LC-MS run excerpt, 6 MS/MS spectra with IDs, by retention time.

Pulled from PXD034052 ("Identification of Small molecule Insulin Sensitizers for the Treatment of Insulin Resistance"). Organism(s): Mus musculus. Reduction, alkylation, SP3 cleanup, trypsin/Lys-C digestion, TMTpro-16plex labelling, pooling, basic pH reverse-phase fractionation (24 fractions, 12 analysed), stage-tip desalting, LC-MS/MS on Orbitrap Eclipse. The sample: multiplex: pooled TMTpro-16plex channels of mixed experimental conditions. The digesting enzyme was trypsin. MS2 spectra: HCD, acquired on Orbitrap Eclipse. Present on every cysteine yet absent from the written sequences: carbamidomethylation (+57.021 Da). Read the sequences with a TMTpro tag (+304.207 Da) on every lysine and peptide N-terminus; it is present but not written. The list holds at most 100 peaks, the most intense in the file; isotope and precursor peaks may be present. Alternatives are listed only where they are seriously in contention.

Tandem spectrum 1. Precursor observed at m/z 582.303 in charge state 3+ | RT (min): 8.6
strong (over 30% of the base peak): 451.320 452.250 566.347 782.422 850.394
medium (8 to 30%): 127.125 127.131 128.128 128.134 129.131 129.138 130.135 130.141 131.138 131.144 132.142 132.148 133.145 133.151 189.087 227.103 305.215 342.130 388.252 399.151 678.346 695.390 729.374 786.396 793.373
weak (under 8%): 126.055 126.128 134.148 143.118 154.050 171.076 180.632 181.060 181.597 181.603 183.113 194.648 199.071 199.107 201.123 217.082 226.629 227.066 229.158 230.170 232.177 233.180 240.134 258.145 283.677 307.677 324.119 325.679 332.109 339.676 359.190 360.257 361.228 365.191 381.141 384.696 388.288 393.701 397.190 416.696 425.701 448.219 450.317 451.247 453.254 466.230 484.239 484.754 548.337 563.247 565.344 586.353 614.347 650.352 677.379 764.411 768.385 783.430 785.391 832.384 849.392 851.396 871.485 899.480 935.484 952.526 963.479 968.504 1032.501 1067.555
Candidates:
1. M[Oxidation]PEDGLSEDK (near certain, 99%)
Mods: oxidation on M1; Calculated monoisotopic mass: 1743.8846 Da; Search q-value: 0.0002
Matched peaks:
* 126.128 = reporter ion
* 127.125 = reporter ion
* 127.131 = reporter ion
* 128.128 = reporter ion
* 128.134 = reporter ion
* 129.131 = reporter ion
* 129.138 = reporter ion
* 130.135 = reporter ion
* 130.141 = reporter ion
* 131.138 = reporter ion
* 131.144 = reporter ion
* 132.142 = reporter ion
* 132.148 = reporter ion
* 133.145 = reporter ion
* 133.151 = reporter ion
* 134.148 = reporter ion
* 183.113 = internal LS-H2O
* 189.087 = internal SE-CO
* 199.071 = internal SE-H2O
* 199.107 = internal PE-CO
* 201.123 = internal LS
* 217.082 = internal SE
* 227.103 = internal PE
* 240.134 = internal GLS-H2O
* 258.145 = internal GLS
* 283.677 = y2++
* 305.215 = cleaved tag
* 324.119 = internal PED-H2O
* 332.109 = internal SED
* 342.130 = internal PED
* 399.151 = internal PEDG
* 451.320 = y1
* 452.250 = b1
* 453.254 = b1 isotope
* 548.337 = y2-H2O
* 566.347 = y2
* 614.347 = b3-CH4SO
* 650.352 = a3
* 677.379 = y3-H2O
* 678.346 = b3
* 695.390 = y3
* 729.374 = b4-CH4SO
* 764.411 = y4-H2O
* 782.422 = y4
* 783.430 = y4 isotope
* 786.396 = b5-CH4SO
* 793.373 = b4
* 832.384 = b5-H2O
* 850.394 = b5
* 851.396 = b5 isotope
* 899.480 = b6-CH4SO
* 935.484 = a6
* 952.526 = y6
* 963.479 = b6
* 1032.501 = b7-H2O
* 1067.555 = y7

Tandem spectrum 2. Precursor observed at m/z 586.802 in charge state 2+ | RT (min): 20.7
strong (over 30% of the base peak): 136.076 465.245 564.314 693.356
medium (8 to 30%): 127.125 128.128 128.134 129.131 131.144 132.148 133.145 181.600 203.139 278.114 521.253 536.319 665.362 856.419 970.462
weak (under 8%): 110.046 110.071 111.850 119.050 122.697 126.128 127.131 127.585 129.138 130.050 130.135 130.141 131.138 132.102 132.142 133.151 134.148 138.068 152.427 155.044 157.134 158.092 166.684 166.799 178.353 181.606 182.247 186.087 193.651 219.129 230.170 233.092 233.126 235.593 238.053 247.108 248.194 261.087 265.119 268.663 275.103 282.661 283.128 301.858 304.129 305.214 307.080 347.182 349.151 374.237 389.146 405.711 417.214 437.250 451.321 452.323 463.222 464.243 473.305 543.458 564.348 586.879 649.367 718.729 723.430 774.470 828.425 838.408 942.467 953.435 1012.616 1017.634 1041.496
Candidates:
1. CVEYNAL (near certain, 98%)
Mods: only the fixed ones; Calculated monoisotopic mass: 1171.5868 Da; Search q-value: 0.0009
Matched peaks:
* 126.128 = reporter ion
* 127.125 = reporter ion
* 127.131 = reporter ion
* 128.128 = reporter ion
* 128.134 = reporter ion
* 129.131 = reporter ion
* 129.138 = reporter ion
* 130.135 = reporter ion
* 130.141 = reporter ion
* 131.138 = reporter ion
* 131.144 = reporter ion
* 132.142 = reporter ion
* 132.148 = reporter ion
* 133.145 = reporter ion
* 133.151 = reporter ion
* 134.148 = reporter ion
* 136.076 = imm(Y)
* 158.092 = internal NA-CO
* 186.087 = internal NA
* 203.139 = y2
* 278.114 = internal YN
* 305.214 = cleaved tag
* 349.151 = internal YNA
* 437.250 = a1
* 463.222 = y4-NH3
* 465.245 = b1
* 536.319 = a2
* 564.314 = b2
* 665.362 = a3
* 693.356 = b3
* 828.425 = a4
* 838.408 = b4-H2O
* 856.419 = b4
* 942.467 = a5
* 953.435 = b5-NH3
* 970.462 = b5
* 1041.496 = b6

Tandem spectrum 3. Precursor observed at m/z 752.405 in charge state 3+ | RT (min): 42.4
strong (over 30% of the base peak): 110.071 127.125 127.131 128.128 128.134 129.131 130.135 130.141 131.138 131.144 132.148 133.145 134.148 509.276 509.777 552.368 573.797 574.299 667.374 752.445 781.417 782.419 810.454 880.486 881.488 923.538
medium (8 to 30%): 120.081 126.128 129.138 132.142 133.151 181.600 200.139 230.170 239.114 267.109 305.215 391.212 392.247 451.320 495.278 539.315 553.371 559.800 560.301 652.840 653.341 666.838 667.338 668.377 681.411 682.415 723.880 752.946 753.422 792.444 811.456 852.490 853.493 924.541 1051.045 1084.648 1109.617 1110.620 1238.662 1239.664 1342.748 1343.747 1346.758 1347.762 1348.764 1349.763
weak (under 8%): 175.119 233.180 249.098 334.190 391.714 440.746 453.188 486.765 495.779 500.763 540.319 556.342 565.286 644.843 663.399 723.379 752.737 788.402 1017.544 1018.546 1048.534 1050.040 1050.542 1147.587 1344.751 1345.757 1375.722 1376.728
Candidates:
1. SFQNVHEWLEETK (near certain, 99%)
Mods: only the fixed ones; Calculated monoisotopic mass: 2254.1879 Da; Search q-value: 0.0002
Matched peaks:
* 110.071 = imm(H)
* 120.081 = imm(F)
* 126.128 = reporter ion
* 127.125 = reporter ion
* 127.131 = reporter ion
* 128.128 = reporter ion
* 128.134 = reporter ion
* 129.131 = reporter ion
* 129.138 = reporter ion
* 130.135 = reporter ion
* 130.141 = reporter ion
* 131.138 = reporter ion
* 131.144 = reporter ion
* 132.142 = reporter ion
* 132.148 = reporter ion
* 133.145 = reporter ion
* 133.151 = reporter ion
* 134.148 = reporter ion
* 239.114 = internal HE-CO
* 249.098 = internal HE-H2O
* 267.109 = internal HE
* 305.215 = cleaved tag
* 392.247 = b1
* 451.320 = y1
* 453.188 = internal HEW
* 500.763 = b6-NH3++
* 509.276 = b6++
* 509.777 = b6++ isotope
* 539.315 = b2
* 540.319 = b2 isotope
* 552.368 = y2
* 553.371 = y2 isotope
* 565.286 = b7-NH3++
* 573.797 = b7++
* 574.299 = b7++ isotope
* 663.399 = y3-H2O
* 666.838 = b8++
* 667.338 = b8++ isotope
* 667.374 = b3
* 668.377 = b3 isotope
* 681.411 = y3
* 682.415 = y3 isotope
* 723.379 = b9++
* 723.880 = b9++ isotope
* 753.422 = a4
* 781.417 = b4
* 782.419 = b4 isotope
* 792.444 = y4-H2O
* 810.454 = y4
* 811.456 = y4 isotope
* 852.490 = a5
* 853.493 = a5 isotope
* 880.486 = b5
* 881.488 = b5 isotope
* 923.538 = y5
* 924.541 = y5 isotope
* 1017.544 = b6
* 1018.546 = b6 isotope
* 1109.617 = y6
* 1110.620 = y6 isotope
* 1238.662 = y7
* 1239.664 = y7 isotope
* 1375.722 = y8
* 1376.728 = y8 isotope

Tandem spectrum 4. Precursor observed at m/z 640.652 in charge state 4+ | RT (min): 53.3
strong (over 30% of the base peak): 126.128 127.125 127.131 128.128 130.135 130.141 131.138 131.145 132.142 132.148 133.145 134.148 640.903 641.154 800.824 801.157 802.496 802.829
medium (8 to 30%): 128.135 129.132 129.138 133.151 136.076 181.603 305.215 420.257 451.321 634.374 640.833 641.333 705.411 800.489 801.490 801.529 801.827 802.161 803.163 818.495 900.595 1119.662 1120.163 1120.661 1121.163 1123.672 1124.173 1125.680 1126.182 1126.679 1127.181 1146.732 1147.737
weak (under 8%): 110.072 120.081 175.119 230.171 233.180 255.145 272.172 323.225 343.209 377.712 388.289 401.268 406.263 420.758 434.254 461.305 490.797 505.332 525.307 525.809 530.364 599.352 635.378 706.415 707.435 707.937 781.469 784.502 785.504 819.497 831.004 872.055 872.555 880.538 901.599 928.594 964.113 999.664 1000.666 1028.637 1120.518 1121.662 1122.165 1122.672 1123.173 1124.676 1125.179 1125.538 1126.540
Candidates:
1. TVEALYKFVVPKPR (near certain, 99%)
Mods: only the fixed ones; Calculated monoisotopic mass: 2558.5770 Da; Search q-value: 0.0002
Matched peaks:
* 120.081 = imm(F)
* 126.128 = reporter ion
* 127.125 = reporter ion
* 127.131 = reporter ion
* 128.128 = reporter ion
* 128.135 = reporter ion
* 129.132 = reporter ion
* 129.138 = reporter ion
* 130.135 = reporter ion
* 130.141 = reporter ion
* 131.138 = reporter ion
* 131.145 = reporter ion
* 132.142 = reporter ion
* 132.148 = reporter ion
* 133.145 = reporter ion
* 133.151 = reporter ion
* 134.148 = reporter ion
* 136.076 = imm(Y)
* 175.119 = y1
* 255.145 = y2-NH3
* 272.172 = y2
* 305.215 = cleaved tag
* 401.268 = y4++
* 406.263 = b1
* 505.332 = b2
* 634.374 = b3
* 635.378 = b3 isotope
* 705.411 = b4
* 706.415 = b4 isotope
* 707.435 = b7++
* 707.937 = b7++ isotope
* 784.502 = y4-NH3
* 785.504 = y4-NH3 isotope
* 800.489 = b5-H2O
* 801.490 = b5-H2O isotope
* 801.529 = y4
* 818.495 = b5
* 819.497 = b5 isotope
* 900.595 = y5
* 901.599 = y5 isotope
* 999.664 = y6
* 1000.666 = y6 isotope
* 1146.732 = y7
* 1147.737 = y7 isotope

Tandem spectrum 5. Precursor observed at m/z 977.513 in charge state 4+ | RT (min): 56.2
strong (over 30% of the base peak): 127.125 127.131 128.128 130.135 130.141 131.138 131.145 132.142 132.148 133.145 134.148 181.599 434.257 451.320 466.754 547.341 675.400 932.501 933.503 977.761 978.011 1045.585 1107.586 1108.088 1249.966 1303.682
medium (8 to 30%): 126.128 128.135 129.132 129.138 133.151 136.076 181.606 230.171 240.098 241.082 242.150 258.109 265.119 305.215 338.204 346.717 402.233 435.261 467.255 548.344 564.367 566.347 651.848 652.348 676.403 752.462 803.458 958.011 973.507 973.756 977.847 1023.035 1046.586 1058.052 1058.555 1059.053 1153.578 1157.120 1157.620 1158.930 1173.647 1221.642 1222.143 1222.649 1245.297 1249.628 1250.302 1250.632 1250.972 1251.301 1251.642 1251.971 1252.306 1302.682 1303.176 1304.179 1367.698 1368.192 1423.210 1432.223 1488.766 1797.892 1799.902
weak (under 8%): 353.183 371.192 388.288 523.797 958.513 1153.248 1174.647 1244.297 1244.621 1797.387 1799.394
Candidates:
1. ELQQELQEYEVVAESEKRDENWDK (near certain, 99%)
Mods: only the fixed ones; Calculated monoisotopic mass: 3906.0105 Da; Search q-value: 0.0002
Matched peaks:
* 126.128 = reporter ion
* 127.125 = reporter ion
* 127.131 = reporter ion
* 128.128 = reporter ion
* 128.135 = reporter ion
* 129.132 = reporter ion
* 129.138 = reporter ion
* 130.135 = reporter ion
* 130.141 = reporter ion
* 131.138 = reporter ion
* 131.145 = reporter ion
* 132.142 = reporter ion
* 132.148 = reporter ion
* 133.145 = reporter ion
* 133.151 = reporter ion
* 134.148 = reporter ion
* 136.076 = imm(Y)
* 305.215 = cleaved tag
* 353.183 = internal QEL-H2O
* 371.192 = internal QEL
* 434.257 = b1
* 435.261 = b1 isotope
* 451.320 = y1
* 547.341 = b2
* 548.344 = b2 isotope
* 566.347 = y2
* 675.400 = b3
* 676.403 = b3 isotope
* 803.458 = b4
* 932.501 = b5
* 933.503 = b5 isotope
* 958.011 = y10++
* 958.513 = y10++ isotope
* 1045.585 = b6
* 1046.586 = b6 isotope
* 1058.052 = y12++
* 1058.555 = y12++ isotope
* 1059.053 = y12++ 2nd isotope
* 1107.586 = y13++
* 1108.088 = y13++ isotope
* 1157.120 = y14++
* 1173.647 = b7
* 1174.647 = b7 isotope
* 1221.642 = y15++
* 1222.143 = y15++ isotope
* 1222.649 = y15++ 2nd isotope
* 1302.682 = b8
* 1367.698 = y17++
* 1368.192 = y17++ isotope
* 1423.210 = y18-NH3++

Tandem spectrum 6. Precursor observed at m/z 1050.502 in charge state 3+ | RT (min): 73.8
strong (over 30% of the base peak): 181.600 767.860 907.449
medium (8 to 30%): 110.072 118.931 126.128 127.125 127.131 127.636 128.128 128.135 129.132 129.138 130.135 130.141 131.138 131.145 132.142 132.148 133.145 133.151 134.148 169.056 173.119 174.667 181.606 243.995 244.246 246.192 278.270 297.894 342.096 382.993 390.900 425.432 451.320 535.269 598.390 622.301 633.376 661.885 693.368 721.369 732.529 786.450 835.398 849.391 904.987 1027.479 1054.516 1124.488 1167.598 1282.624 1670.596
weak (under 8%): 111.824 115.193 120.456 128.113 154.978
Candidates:
1. DDSVWFLDHDYLENM[Oxidation]YGMFK (near certain, 98%)
Mods: oxidation on M15; Calculated monoisotopic mass: 3148.4807 Da; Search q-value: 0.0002
Matched peaks:
* 110.072 = imm(H)
* 126.128 = reporter ion
* 127.125 = reporter ion
* 127.131 = reporter ion
* 128.128 = reporter ion
* 128.135 = reporter ion
* 129.132 = reporter ion
* 129.138 = reporter ion
* 130.135 = reporter ion
* 130.141 = reporter ion
* 131.138 = reporter ion
* 131.145 = reporter ion
* 132.142 = reporter ion
* 132.148 = reporter ion
* 133.145 = reporter ion
* 133.151 = reporter ion
* 134.148 = reporter ion
* 451.320 = y1
* 535.269 = b2
* 598.390 = y2
* 622.301 = b3
* 721.369 = b4
* 767.860 = b10++
* 786.450 = y4
* 849.391 = b11++
* 907.449 = b5
* 1027.479 = b14++
* 1054.516 = b6
* 1167.598 = b7
* 1282.624 = b8